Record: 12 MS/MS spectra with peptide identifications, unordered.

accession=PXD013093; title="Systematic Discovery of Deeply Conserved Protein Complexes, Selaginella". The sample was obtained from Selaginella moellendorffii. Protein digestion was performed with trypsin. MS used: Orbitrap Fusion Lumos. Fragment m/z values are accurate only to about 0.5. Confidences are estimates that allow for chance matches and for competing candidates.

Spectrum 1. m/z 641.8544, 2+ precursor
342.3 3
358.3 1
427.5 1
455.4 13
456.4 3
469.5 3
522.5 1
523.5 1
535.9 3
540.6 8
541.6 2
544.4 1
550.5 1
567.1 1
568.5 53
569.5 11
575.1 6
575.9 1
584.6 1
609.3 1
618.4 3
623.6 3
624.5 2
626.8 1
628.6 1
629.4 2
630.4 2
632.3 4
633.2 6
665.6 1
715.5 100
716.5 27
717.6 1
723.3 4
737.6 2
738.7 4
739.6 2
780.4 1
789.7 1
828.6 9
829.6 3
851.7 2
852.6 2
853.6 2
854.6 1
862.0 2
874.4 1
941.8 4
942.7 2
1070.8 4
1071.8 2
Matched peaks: 618.4 y5 | 715.5 y6 +P | 828.6 y7 +I | 941.8 y8 +L | 1070.8 y9 +E | 535.9 y9++ | 342.3 b3 +LVE | 455.4 b4 +L | 568.5 b5 +I | 540.6 a5 | 633.2 parent-H2O++ | 456.4 b4 M+1 | 569.5 b5 M+1 | 716.5 y6 M+1 | 829.6 y7 M+1 | 942.7 y8 M+1 | 1071.8 y9 M+1
Likeliest peptide: LVELIPGEQER
Reliability: 99%

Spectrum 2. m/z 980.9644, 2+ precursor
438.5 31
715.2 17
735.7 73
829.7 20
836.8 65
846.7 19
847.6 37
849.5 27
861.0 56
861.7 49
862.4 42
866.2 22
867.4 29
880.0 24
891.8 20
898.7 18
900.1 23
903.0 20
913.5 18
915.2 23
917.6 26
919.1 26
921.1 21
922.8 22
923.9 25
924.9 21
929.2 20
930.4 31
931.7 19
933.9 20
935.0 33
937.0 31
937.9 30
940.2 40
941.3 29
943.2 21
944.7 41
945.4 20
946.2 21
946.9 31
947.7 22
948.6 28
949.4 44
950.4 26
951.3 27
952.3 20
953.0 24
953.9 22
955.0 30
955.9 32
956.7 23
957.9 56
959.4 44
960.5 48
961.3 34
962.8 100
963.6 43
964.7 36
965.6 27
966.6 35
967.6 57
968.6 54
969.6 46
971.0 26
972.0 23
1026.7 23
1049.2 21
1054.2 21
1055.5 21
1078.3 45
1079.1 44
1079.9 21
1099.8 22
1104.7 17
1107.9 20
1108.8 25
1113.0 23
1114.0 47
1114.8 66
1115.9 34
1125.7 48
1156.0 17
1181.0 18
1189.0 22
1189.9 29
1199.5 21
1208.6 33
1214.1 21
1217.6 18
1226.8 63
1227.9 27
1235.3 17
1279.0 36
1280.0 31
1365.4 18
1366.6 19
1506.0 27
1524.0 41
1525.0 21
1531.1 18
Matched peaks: 438.5 y4 | 735.7 y7 +PSL | 836.8 y8 +T | 967.6 y9 +M | 1114.8 y10 +F | 1214.1 y11 +V | 923.9 y17++ | 847.6 b8 | 1125.7 b10 +FM | 1226.8 b11 +T | 1524.0 b14 +PSL | 1115.9 y10 M+1 | 1227.9 b11 M+1 | 1525.0 b14 M+1
Likeliest peptide: DSATDEEVFMTPSLPPPK
Reliability: 90%

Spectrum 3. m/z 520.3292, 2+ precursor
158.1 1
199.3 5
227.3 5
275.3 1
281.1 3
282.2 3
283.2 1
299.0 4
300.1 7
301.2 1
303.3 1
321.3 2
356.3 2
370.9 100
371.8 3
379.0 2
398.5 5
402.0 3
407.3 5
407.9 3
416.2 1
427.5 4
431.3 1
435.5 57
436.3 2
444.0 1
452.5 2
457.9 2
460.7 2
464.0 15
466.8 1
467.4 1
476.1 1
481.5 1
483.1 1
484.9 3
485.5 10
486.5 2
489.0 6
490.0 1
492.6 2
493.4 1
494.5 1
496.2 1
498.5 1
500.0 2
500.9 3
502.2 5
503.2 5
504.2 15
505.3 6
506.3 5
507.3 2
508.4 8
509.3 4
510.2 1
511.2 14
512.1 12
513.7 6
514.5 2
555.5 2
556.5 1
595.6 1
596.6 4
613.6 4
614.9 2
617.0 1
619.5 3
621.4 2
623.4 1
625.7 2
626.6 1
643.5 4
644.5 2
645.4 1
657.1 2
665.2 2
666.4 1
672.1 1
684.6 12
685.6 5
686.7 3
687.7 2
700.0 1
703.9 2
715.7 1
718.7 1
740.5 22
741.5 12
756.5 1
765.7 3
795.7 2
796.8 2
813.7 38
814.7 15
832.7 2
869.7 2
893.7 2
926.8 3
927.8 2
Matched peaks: 485.5 y4 | 613.6 y5 +Q | 684.6 y6 +A | 813.7 y7 +E | 926.8 y8 +L | 464.0 y8++ | 227.3 b2 +IL | 356.3 b3 +E | 427.5 b4 +A | 555.5 b5 +Q | 765.7 b7 +PI | 596.6 y5-NH3 | 795.7 y7-H2O | 199.3 a2 | 511.2 parent-H2O++ | 486.5 y4 M+1 | 685.6 y6 M+1 | 814.7 y7 M+1 | 927.8 y8 M+1
Likeliest peptide: ILEAQPIKK
Reliability: 99%

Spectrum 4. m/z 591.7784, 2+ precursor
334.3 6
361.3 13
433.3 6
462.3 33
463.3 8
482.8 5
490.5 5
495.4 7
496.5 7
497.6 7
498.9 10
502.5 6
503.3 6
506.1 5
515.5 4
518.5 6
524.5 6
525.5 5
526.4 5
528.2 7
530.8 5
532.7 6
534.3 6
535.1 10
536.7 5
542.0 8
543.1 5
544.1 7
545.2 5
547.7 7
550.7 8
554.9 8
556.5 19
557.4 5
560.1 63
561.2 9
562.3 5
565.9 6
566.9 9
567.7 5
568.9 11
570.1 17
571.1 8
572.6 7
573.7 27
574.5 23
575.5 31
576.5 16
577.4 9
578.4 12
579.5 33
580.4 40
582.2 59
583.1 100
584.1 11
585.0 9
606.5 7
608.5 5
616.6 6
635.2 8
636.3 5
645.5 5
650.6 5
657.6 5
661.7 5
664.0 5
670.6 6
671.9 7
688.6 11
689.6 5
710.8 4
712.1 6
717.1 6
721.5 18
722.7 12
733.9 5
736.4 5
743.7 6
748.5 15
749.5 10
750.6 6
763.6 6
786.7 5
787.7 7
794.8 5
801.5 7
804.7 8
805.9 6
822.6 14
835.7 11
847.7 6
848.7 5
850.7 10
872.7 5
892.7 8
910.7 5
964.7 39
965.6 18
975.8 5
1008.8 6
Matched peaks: 361.3 y3 +GER | 462.3 y4 +T | 575.5 y5 +L | 688.6 y6 +I | 835.7 y7 +M(+15.99) | 964.7 y8 +E | 556.5 y9++ +M(+15.99) | 495.4 b4 | 608.5 b5 +I | 721.5 b6 +L | 822.6 b7 +T | 583.1 parent-H2O++ | 463.3 y4 M+1 | 576.5 y5 M+1 | 689.6 y6 M+1 | 965.6 y8 M+1
Likeliest peptide: AM(+15.99)EM(+15.99)ILTGER
Reliability: 99%

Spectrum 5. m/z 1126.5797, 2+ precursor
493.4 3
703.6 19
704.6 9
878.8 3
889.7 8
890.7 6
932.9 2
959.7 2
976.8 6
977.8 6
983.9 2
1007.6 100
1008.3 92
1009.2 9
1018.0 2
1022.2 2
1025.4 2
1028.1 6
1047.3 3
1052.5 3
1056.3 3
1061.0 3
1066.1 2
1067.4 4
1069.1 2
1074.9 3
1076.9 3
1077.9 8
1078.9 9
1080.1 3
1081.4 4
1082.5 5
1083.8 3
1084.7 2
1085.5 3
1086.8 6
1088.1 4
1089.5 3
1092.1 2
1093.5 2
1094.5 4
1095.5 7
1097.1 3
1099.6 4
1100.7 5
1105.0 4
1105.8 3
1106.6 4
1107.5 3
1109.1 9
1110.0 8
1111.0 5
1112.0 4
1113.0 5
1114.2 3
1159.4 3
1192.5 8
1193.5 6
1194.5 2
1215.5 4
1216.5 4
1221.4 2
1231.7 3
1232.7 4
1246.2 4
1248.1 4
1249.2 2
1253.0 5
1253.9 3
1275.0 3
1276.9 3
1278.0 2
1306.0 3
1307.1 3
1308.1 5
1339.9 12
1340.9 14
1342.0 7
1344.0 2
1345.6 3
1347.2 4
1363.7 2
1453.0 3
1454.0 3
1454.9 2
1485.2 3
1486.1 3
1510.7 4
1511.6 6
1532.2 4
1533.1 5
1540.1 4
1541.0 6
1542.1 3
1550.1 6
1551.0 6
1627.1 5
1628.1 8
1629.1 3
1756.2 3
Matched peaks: 703.6 y7 | 889.7 y8 +W | 976.8 y9 +S | 1339.9 y12 +SEF | 1453.0 y13 +I | 1540.1 y14 +S | 1627.1 y15 +S | 1276.9 b12 | 1550.1 b14 +SW | 959.7 y9-NH3 | 704.6 y7 M+1 | 1278.0 b12 M+1 | 1551.0 b14 M+1
Likeliest peptide: VPSTLQSSISEFSWPITSGTK
Reliability: 90%

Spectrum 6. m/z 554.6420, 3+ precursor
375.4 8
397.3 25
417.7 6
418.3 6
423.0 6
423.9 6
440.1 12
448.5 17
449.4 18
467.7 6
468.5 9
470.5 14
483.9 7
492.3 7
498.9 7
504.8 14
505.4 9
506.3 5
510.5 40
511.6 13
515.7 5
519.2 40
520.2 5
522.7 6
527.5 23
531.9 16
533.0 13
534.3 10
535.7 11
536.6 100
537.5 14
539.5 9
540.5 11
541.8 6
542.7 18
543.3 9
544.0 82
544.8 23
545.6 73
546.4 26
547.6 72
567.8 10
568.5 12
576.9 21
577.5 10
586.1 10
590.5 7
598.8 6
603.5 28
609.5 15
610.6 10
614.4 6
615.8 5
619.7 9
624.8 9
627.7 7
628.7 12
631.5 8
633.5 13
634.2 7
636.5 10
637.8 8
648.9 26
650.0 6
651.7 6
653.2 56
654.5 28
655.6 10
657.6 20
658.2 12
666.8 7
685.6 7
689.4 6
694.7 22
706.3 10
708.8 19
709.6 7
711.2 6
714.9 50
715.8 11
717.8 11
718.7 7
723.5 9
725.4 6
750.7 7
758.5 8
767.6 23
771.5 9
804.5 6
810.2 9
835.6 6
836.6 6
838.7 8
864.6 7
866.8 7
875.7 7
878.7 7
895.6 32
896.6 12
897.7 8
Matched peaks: 397.3 y3 +YSK | 510.5 y4 +L | 609.5 y5 +V | 723.5 y6 +N | 895.6 y8 +GD | 448.5 y8++ | 468.5 b4 | 654.5 b6 +VS | 470.5 b9++ +IGD | 527.5 b10++ +N | 633.5 b12++ +VL | 714.9 b13++ +Y | 767.6 b7 or y14++ | 511.6 y4 M+1 | 655.6 b6 M+1 | 896.6 y8 M+1
Likeliest peptide: KPLEVSIGDNVLYSK
Reliability: 99%

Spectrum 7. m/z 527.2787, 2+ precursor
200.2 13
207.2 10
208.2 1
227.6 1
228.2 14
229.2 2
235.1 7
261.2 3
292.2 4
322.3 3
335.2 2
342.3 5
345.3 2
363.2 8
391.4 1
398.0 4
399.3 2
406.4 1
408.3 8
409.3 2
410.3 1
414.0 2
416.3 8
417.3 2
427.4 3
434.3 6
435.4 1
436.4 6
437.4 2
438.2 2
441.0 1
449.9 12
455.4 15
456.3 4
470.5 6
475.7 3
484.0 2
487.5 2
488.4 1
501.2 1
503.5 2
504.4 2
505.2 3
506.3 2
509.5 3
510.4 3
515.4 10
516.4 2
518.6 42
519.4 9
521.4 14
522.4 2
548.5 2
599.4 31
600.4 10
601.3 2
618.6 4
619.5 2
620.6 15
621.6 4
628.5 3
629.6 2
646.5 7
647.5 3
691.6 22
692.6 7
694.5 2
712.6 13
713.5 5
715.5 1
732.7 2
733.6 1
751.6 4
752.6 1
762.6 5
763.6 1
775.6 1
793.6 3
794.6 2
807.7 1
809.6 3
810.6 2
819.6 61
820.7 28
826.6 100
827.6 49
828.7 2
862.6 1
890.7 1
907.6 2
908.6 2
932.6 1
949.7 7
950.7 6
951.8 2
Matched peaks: 322.3 y2 +FR | 436.4 y3 +N | 599.4 y4 +Y | 712.6 y5 +L | 826.6 y6 +N | 228.2 b2 +NI | 342.3 b3 +N | 455.4 b4 +L | 618.6 b5 +Y | 694.5 y5-H2O | 809.6 y6-NH3 | 200.2 a2 | 427.4 a4 | 518.6 parent-H2O++ | 456.3 b4 M+1 | 713.5 y5 M+1 | 810.6 y6-NH3 M+1 | 827.6 y6 M+1
Likeliest peptide: NINLYNFR
Reliability: 99%

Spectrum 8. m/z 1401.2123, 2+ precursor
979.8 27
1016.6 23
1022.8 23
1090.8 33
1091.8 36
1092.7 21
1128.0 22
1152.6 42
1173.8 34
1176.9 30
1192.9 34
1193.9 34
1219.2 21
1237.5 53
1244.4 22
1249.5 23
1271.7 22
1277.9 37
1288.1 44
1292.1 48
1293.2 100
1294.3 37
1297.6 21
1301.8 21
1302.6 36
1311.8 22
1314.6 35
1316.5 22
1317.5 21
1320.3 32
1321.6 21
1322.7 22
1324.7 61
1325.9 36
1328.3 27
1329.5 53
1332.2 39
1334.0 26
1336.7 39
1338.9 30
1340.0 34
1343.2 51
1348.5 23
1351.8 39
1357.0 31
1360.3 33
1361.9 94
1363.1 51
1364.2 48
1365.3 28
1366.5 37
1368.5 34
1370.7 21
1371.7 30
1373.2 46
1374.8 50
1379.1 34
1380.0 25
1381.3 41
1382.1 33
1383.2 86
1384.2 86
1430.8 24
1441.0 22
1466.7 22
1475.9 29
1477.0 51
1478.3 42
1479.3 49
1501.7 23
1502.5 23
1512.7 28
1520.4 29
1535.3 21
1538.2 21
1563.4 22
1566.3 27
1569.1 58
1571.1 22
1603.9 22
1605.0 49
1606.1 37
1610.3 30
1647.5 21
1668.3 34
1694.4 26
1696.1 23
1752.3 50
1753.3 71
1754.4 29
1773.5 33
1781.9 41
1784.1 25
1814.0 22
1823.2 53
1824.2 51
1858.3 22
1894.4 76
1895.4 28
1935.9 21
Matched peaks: 1361.9 y12 | 1477.0 y13 +D | 1605.0 y14 +Q | 1752.3 y15 +F | 1823.2 y16 +A | 1173.8 y21++ | 979.8 b9 | 1325.9 b12 +AFQ | 1441.0 b13 +D | 1538.2 b14 +P | 1022.8 y9 or a10 | 1363.1 y12 M+1 | 1606.1 y14 M+1 | 1824.2 y16 M+1
Likeliest peptide: ILNDPELLAAFQDPEIMSALQDVMK
Reliability: 90%

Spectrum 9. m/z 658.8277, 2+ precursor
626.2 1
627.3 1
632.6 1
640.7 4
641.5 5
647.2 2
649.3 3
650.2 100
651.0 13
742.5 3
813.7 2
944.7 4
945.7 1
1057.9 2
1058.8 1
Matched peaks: 742.5 y6 | 813.7 y7 +A | 944.7 y8 +M | 650.2 parent-H2O++ | 945.7 y8 M+1
Likeliest peptide: QMIMASTLEHR
Reliability: 90%

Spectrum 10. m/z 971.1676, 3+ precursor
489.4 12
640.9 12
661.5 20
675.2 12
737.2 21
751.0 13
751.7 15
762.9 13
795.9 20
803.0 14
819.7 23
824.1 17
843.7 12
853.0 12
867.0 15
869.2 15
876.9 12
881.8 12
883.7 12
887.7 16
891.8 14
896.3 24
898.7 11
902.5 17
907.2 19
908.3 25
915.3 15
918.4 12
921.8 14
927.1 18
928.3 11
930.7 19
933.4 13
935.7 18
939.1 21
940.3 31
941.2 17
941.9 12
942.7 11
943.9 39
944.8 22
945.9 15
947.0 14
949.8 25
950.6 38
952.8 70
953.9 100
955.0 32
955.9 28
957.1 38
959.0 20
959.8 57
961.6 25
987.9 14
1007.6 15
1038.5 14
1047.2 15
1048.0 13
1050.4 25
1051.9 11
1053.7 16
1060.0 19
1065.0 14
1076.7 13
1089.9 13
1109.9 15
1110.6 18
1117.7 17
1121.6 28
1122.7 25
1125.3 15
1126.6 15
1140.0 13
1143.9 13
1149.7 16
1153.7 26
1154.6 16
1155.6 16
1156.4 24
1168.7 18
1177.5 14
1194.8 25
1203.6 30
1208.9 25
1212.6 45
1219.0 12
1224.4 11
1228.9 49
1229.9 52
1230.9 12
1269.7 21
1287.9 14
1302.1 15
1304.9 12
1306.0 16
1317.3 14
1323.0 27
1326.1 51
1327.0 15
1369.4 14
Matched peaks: 489.4 y4 | 661.5 y6 +TA | 819.7 y8 +GT | 1121.6 y11 +NST | 1208.9 y12 +S | 1323.0 y14 +GG | 918.4 y20++ | 1060.0 y23++ +SPV | 881.8 b10 | 675.2 b15++ | 795.9 b18++ +GLA | 896.3 b21++ +GGS | 1047.2 b24++ +NST | 1326.1 b30++ | 1369.4 b31++ +S | 1203.6 b28-H2O++ | 1122.7 y11 M+1
Likeliest peptide: ATGHGLSVASPVTAVGLAGGSNSTGTTANLSR
Reliability: 90%

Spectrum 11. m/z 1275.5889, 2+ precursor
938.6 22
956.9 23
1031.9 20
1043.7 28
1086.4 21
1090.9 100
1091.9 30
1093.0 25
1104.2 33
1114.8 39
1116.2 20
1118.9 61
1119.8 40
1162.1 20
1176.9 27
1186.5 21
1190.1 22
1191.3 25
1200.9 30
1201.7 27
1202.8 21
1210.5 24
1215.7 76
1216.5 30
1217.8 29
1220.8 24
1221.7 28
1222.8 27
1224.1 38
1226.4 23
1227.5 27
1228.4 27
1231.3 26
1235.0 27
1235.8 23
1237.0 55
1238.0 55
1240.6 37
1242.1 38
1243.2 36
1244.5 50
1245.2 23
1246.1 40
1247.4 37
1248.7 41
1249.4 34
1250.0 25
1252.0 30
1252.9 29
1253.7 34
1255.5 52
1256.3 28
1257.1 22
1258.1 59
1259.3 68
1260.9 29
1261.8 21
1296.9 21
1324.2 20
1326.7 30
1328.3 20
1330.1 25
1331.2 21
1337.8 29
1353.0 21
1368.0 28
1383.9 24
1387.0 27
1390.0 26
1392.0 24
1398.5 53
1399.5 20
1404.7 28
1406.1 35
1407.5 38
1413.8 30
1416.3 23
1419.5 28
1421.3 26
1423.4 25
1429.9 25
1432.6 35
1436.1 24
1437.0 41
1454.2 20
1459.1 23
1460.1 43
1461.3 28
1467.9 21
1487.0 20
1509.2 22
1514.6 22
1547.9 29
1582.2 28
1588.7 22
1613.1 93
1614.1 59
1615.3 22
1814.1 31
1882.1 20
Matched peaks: 1043.7 y9 | 1114.8 y10 +A | 1215.7 y11 +T | 1459.1 y14 +GSV | 1613.1 y16 +PG | 1814.1 y18 +NS | 938.6 b8 | 1237.0 b12 | 1437.0 b14 +VT | 1882.1 b19 | 1547.9 b16-NH3 | 1216.5 y11 M+1 | 1614.1 y16 M+1
Likeliest peptide: DIVM(+15.99)YVNSPGGSVTAGM(+15.99)AVFDTMR
Reliability: 85%
Alternatives: DIVM(+15.99)YVNSPGGSVTAGMAVFDTM(+15.99)R (5%)

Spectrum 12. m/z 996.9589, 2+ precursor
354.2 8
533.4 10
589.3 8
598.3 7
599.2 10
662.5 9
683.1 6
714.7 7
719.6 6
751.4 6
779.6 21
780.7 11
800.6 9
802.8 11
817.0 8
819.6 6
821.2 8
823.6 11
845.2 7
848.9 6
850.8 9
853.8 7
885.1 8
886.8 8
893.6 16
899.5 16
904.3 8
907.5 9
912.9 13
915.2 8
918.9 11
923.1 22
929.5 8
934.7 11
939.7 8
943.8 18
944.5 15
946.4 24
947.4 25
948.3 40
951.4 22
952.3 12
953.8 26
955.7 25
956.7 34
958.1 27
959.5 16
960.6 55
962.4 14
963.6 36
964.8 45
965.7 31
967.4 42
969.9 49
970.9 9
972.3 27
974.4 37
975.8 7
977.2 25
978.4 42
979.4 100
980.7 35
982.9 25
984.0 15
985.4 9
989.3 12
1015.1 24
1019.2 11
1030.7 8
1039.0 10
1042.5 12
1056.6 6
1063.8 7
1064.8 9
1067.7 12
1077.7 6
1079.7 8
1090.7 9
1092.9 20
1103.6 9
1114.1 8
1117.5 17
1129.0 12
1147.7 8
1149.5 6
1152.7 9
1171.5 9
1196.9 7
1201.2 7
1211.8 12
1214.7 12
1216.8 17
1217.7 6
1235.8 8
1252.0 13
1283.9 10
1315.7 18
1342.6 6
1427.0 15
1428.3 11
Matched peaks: 893.6 y8 | 1117.5 y10 +SH | 1315.7 y12 +VV | 963.6 b10 | 1214.7 b12 +HN
Likeliest peptide: ASGDYAIVVSHNPDM(+15.99)GTSR
Reliability: 90%